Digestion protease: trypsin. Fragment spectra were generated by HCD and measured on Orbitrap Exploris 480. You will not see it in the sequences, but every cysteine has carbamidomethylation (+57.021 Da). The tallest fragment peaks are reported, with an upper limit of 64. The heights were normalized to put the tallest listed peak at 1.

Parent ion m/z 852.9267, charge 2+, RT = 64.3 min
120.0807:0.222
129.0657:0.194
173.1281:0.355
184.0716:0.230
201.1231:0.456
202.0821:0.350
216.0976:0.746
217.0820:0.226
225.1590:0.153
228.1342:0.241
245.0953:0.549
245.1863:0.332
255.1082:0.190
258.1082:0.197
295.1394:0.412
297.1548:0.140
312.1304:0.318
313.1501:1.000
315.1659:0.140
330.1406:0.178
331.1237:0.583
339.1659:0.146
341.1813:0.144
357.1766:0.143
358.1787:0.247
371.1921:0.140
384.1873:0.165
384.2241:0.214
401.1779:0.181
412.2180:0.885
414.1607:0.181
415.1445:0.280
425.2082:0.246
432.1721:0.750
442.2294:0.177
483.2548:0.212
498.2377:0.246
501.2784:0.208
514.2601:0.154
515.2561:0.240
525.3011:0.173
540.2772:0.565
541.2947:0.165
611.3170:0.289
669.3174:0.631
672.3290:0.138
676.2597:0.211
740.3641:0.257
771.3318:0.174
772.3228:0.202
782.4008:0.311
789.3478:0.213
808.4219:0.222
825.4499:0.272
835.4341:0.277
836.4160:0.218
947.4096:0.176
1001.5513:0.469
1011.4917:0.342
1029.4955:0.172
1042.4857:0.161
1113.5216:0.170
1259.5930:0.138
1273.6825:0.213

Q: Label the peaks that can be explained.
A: 216.0976 b2 | 245.1863 y2 | 297.1548 internal NSL-18 | 315.1659 internal NSL | 330.1406 internal GANS | 331.1237 b3 | 358.1787 internal PM(ox)I | 414.1607 b4-18 | 415.1445 b4-17 | 432.1721 b4 | 676.2597 b6 | 771.3318 b7-18 | 772.3228 b7-17 | 789.3478 b7 | 947.4096 b9 | 1042.4857 b10-18 | 1113.5216 b11-18 | 1259.5930 b13 | 1273.6825 y13

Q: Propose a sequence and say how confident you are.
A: TNDTPM(ox)IGTLAGANSLL (confidence 0.90); else TNDTP(ox)MIGTLAGANSLL (confidence 0.05)

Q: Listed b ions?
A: b2, b3, b4, b6, b7, b9 and b13.

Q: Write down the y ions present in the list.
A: y2 and y13.

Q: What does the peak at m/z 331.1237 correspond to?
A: For m/z 331.1237, the assignment is b3: the first 3 residues (TND), charge 1+.

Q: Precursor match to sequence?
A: Against the calculated m/z of 852.9273, the error is -0.7 ppm.